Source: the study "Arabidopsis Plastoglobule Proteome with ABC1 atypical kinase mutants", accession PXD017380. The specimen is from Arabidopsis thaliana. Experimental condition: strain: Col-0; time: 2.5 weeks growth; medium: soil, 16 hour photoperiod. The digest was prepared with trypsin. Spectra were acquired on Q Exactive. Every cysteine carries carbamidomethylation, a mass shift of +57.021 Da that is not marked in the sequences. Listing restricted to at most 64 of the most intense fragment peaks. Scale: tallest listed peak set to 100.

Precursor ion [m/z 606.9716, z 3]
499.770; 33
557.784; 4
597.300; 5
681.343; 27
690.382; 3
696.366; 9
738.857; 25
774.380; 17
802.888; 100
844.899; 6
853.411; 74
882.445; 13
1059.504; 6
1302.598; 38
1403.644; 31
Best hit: ITGADFTDVPLRDDQR (90%)
Modified residues: none
Chemical formula: C77H123N23O28
Error: +1.2 ppm
Matched intensity: 76%
Bond coverage: 6 of 15
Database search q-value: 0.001
Peaks accounted for:
  802.89 y14++
  853.41 y15++
  499.77 y8++
  681.34 y11++
  738.86 y12++
  774.38 y13++
  882.45 y7-NH3+
  844.90 y15-NH3++
  597.30 internal PLRDD